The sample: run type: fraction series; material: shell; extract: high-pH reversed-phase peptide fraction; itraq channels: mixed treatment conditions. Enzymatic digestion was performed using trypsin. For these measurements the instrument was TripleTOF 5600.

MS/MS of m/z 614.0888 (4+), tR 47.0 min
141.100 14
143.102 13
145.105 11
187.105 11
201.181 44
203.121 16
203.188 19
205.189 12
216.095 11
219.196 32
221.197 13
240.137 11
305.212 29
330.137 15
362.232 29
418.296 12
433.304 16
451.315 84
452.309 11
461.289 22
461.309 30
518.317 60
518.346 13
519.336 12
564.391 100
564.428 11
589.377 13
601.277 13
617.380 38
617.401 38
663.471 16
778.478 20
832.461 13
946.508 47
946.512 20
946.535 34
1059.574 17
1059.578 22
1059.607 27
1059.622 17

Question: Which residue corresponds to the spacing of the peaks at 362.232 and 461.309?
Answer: Gap of 99.077 observed, consistent with residue mass 99.068 for valine (V).

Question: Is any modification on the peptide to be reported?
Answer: The answer is yes: an iTRAQ 8-plex tag on the N-terminus and an iTRAQ 8-plex tag on K18.

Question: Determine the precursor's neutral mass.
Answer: 2452.326 Da, from (m/z − 1.00728) × 4.

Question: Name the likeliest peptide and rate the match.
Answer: [+304.2054]-GVGVSQNIMVGSLEDVLK[+304.2054] (very high)

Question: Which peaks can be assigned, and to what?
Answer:
  451.32 y1
  564.39 y2
  663.47 y3
  362.23 b1
  461.31 b2
  518.32 b3
  617.40 b4
  946.54 b7
  1059.61 b8
  433.30 a2
  187.11 int(VS)
  330.14 int(SQN)
  305.21 intact tag